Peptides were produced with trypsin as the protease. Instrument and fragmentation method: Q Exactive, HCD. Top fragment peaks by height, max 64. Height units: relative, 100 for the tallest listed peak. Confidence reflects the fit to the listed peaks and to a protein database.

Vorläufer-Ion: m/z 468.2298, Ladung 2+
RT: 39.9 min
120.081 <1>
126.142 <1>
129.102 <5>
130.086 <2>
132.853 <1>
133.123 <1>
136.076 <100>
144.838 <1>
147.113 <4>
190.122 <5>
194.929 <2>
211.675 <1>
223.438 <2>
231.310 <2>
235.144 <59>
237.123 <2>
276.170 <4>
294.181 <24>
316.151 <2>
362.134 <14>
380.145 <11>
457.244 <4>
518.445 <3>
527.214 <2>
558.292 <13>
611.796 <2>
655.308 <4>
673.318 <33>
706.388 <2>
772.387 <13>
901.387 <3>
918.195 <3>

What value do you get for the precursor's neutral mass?
934.445 Da, calculated as (m/z − 1.00728) × 2.

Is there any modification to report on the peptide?
Nope.

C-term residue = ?
Residue: lysine (K).

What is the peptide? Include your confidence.
#1 YVDTYFK - near certain, 99%

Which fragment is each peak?
120.081 -> immonium F; 129.102 -> y(1)-H2O; 130.086 -> y(1)-NH3; 136.076 -> immonium Y; 147.113 -> y(1); 235.144 -> a(2); 276.170 -> y(2)-H2O; 294.181 -> y(2); 316.151 -> int VDT; 362.134 -> int DTY-H2O; 380.145 -> int DTY; 457.244 -> y(3); 527.214 -> int DTYF; 558.292 -> y(4); 655.308 -> y(5)-H2O; 673.318 -> y(5); 772.387 -> y(6)

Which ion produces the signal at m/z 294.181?
The signal at m/z 294.181 corresponds to y(2), namely the last 2 residues (FK), charge 1+.

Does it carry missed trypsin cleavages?
The peptide contains none.

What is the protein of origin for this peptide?
Acetyl-coenzyme A synthetase (acsA, A0A2K8UFN0), residues 484 to 490.

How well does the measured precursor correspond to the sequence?
The expected m/z is 468.2291, making the error +1.5 ppm.